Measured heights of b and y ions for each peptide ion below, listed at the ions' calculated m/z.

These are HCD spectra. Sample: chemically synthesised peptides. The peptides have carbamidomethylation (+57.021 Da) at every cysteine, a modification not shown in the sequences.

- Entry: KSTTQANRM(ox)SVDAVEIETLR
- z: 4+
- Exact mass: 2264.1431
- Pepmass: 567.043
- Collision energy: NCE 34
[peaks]
mass = 175.119 | rel = 38 | id = y1
mass = 216.134 | rel = 3 | id = b2
mass = 273.648 | rel = 2 | id = b5(2+)
mass = 288.203 | rel = 13 | id = y2
mass = 316.192 | rel = 8 | id = y5(2+)
mass = 374.517 | rel = 2 | id = b10(3+)
mass = 389.251 | rel = 48 | id = y3
mass = 418.230 | rel = 3 | id = b4
mass = 430.248 | rel = 2 | id = y7(2+)
mass = 517.756 | rel = 5 | id = b9(2+)
mass = 518.293 | rel = 100 | id = y4
mass = 546.288 | rel = 6 | id = b5
mass = 561.272 | rel = 13 | id = b10(2+)
mass = 610.806 | rel = 13 | id = b11(2+)
mass = 617.325 | rel = 3 | id = b6
mass = 631.377 | rel = 73 | id = y5
mass = 668.320 | rel = 87 | id = b12(2+)
mass = 689.848 | rel = 23 | id = y12(2+)
mass = 703.838 | rel = 78 | id = b13(2+)
mass = 753.372 | rel = 24 | id = b14(2+)
mass = 760.420 | rel = 70 | id = y6
mass = 817.894 | rel = 19 | id = b15(2+)
mass = 859.488 | rel = 3 | id = y7

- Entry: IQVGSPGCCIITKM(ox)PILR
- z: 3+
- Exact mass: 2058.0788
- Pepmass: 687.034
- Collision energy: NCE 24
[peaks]
mass = 242.150 | rel = 51 | id = b2
mass = 341.218 | rel = 10 | id = b3
mass = 398.240 | rel = 1 | id = b4
mass = 485.272 | rel = 3 | id = b5
mass = 498.340 | rel = 2 | id = y4
mass = 645.375 | rel = 2 | id = y5
mass = 739.388 | rel = 1 | id = y12(2+)
mass = 787.914 | rel = 35 | id = y13(2+)
mass = 831.430 | rel = 8 | id = y14(2+)
mass = 859.941 | rel = 54 | id = y15(2+)
mass = 874.518 | rel = 2 | id = y7
mass = 909.475 | rel = 100 | id = y16(2+)
mass = 973.505 | rel = 3 | id = y17(2+)
mass = 987.602 | rel = 2 | id = y8

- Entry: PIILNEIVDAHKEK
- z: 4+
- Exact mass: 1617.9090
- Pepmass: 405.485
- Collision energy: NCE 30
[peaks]
mass = 147.113 | rel = 19 | id = y1
mass = 211.144 | rel = 79 | id = b2
mass = 271.158 | rel = 3 | id = y4(2+)
mass = 276.155 | rel = 8 | id = y2
mass = 306.677 | rel = 29 | id = y5(2+)
mass = 324.228 | rel = 71 | id = b3
mass = 364.190 | rel = 45 | id = y6(2+)
mass = 404.250 | rel = 17 | id = y3
mass = 413.725 | rel = 100 | id = y7(2+)
mass = 437.312 | rel = 24 | id = b4
mass = 470.267 | rel = 18 | id = y8(2+)
mass = 541.309 | rel = 17 | id = y4
mass = 551.355 | rel = 9 | id = b5
mass = 612.346 | rel = 27 | id = y5
mass = 680.398 | rel = 16 | id = b6
mass = 727.373 | rel = 54 | id = y6
mass = 826.442 | rel = 12 | id = y7

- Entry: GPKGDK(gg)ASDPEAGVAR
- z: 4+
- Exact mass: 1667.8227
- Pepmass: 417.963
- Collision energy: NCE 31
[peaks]
mass = 155.081 | rel = 6 | id = b2
mass = 173.116 | rel = 3 | id = y3(2+)
mass = 175.119 | rel = 16 | id = y1
mass = 201.627 | rel = 3 | id = y4(2+)
mass = 237.145 | rel = 5 | id = y5(2+)
mass = 246.156 | rel = 42 | id = y2
mass = 283.176 | rel = 3 | id = b3
mass = 324.158 | rel = 2 | id = b9(3+)
mass = 345.224 | rel = 17 | id = y3
mass = 349.185 | rel = 4 | id = b6(2+)
mass = 350.193 | rel = 8 | id = y7(2+)
mass = 384.704 | rel = 8 | id = b7(2+)
mass = 402.246 | rel = 100 | id = y4
mass = 428.220 | rel = 4 | id = b8(2+)
mass = 455.225 | rel = 8 | id = b5
mass = 473.283 | rel = 97 | id = y5
mass = 485.733 | rel = 39 | id = b9(2+)
mass = 486.741 | rel = 3 | id = y10(2+)
mass = 534.259 | rel = 11 | id = b10(2+)
mass = 598.781 | rel = 15 | id = b11(2+)
mass = 602.326 | rel = 8 | id = y6
mass = 634.299 | rel = 2 | id = b12(2+)
mass = 697.363 | rel = 6 | id = b6
mass = 699.378 | rel = 4 | id = y7
mass = 768.400 | rel = 5 | id = b7
mass = 855.432 | rel = 6 | id = b8
mass = 970.459 | rel = 14 | id = b9

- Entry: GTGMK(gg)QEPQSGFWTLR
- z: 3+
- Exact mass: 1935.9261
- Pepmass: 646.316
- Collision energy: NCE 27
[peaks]
mass = 159.076 | rel = 12 | id = b2
mass = 175.119 | rel = 9 | id = y1
mass = 216.098 | rel = 4 | id = b3
mass = 288.169 | rel = 3 | id = y4(2+)
mass = 288.203 | rel = 5 | id = y2
mass = 295.142 | rel = 2 | id = b5(2+)
mass = 347.138 | rel = 4 | id = b4
mass = 359.171 | rel = 2 | id = b6(2+)
mass = 361.703 | rel = 4 | id = y5(2+)
mass = 389.251 | rel = 22 | id = y3
mass = 423.692 | rel = 2 | id = b7(2+)
mass = 433.730 | rel = 2 | id = y7(2+)
mass = 472.219 | rel = 3 | id = b8(2+)
mass = 536.248 | rel = 4 | id = b9(2+)
mass = 546.285 | rel = 82 | id = y9(2+)
mass = 575.330 | rel = 44 | id = y4
mass = 579.764 | rel = 3 | id = b10(2+)
mass = 589.276 | rel = 12 | id = b5
mass = 610.807 | rel = 2 | id = y10(2+)
mass = 674.836 | rel = 1 | id = y11(2+)
mass = 717.335 | rel = 10 | id = b6
mass = 722.398 | rel = 21 | id = y5
mass = 779.420 | rel = 55 | id = y6
mass = 795.905 | rel = 18 | id = y12(2+)
mass = 846.377 | rel = 37 | id = b7
mass = 861.425 | rel = 5 | id = y13(2+)
mass = 866.452 | rel = 100 | id = y7
mass = 881.914 | rel = 4 | id = b15(2+)
mass = 889.936 | rel = 16 | id = y14(2+)
mass = 943.430 | rel = 3 | id = b8
mass = 994.510 | rel = 17 | id = y8
mass = 1071.489 | rel = 3 | id = b9
mass = 1091.563 | rel = 40 | id = y9
mass = 1215.542 | rel = 2 | id = b11
mass = 1220.606 | rel = 5 | id = y10
mass = 1348.664 | rel = 2 | id = y11
mass = 1362.611 | rel = 2 | id = b12

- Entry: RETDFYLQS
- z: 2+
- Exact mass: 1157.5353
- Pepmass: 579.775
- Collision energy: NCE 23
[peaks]
mass = 106.050 | rel = 2 | id = y1
mass = 234.108 | rel = 23 | id = y2
mass = 347.193 | rel = 5 | id = y3
mass = 406.682 | rel = 12 | id = b6(2+)
mass = 463.224 | rel = 19 | id = b7(2+)
mass = 502.226 | rel = 3 | id = b4
mass = 649.294 | rel = 24 | id = b5
mass = 812.357 | rel = 100 | id = b6
mass = 925.441 | rel = 69 | id = b7
mass = 1053.500 | rel = 4 | id = b8

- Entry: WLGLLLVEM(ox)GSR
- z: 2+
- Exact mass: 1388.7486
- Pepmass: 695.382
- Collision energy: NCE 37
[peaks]
mass = 175.119 | rel = 20 | id = y1
mass = 262.151 | rel = 5 | id = y2
mass = 300.171 | rel = 78 | id = b2
mass = 319.172 | rel = 16 | id = y3
mass = 357.192 | rel = 100 | id = b3
mass = 466.208 | rel = 18 | id = y4
mass = 470.276 | rel = 16 | id = b4
mass = 583.360 | rel = 7 | id = b5
mass = 595.250 | rel = 25 | id = y5
mass = 694.319 | rel = 40 | id = y6
mass = 807.403 | rel = 49 | id = y7
mass = 920.487 | rel = 33 | id = y8
mass = 1033.571 | rel = 7 | id = y9
mass = 1090.593 | rel = 42 | id = y10
mass = 1203.677 | rel = 7 | id = y11